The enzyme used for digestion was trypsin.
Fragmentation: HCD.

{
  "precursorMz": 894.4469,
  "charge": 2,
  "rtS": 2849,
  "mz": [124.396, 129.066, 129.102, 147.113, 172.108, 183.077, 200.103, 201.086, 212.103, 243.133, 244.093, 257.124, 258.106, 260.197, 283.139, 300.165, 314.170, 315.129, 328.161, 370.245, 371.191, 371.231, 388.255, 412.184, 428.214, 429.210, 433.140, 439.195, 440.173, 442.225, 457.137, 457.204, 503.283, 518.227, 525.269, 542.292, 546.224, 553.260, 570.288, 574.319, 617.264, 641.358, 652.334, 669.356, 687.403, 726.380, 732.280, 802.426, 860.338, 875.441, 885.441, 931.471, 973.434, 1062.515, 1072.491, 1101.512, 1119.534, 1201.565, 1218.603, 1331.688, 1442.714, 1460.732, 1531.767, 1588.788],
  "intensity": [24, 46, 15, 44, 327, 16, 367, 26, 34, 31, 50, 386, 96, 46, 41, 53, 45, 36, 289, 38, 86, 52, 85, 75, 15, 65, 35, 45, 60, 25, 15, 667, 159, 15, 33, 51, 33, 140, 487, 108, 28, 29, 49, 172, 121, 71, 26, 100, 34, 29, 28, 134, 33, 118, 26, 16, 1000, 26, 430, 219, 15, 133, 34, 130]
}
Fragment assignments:
- y1 +K, 147.113
- y2 +I, 260.197
- y3 +Q, 388.255
- y4 +D, 503.283
- y5 +A, 574.319
- y6 +L, 687.403
- y7 +D, 802.426
- y8 +E, 931.471
- y9 +M, 1062.515
- y10 +G, 1119.534
- y11 +V, 1218.603
- y12 +L, 1331.688
- y13 +E, 1460.732
- y14 +A, 1531.767
- y15 +G, 1588.788
- b1 +(+57.02)-A, 129.066
- b2 +A, 200.103
- b3 +G, 257.124
- b4 +A, 328.161
- b5 +E, 457.204
- b6 +L, 570.288
- b7 +V, 669.356
- b8 +G, 726.380
- y1-H2O, 129.102
- y3-H2O, 370.245
- y3-NH3, 371.231
- y13-H2O, 1442.714
- b5-H2O, 439.195
- a2, 172.108
- a4, 300.165
- a5, 429.210
- a6, 542.292
- a7, 641.358
- precursor-H2O²⁺, 885.441
- internal-AE-H2O, 183.077
- internal-AE, 201.086
- internal-EL, 243.133
- internal-DQ, 244.093
- internal-GAE, 258.106
- internal-AEL, 314.170
- internal-ADQ, 315.129
- internal-GAEL, 371.191
- internal-LADQ, 428.214
- internal-GMED, 433.140
Ranked matches:
#1 (+57.02)-AAGAELVGMEDLADQIK 75%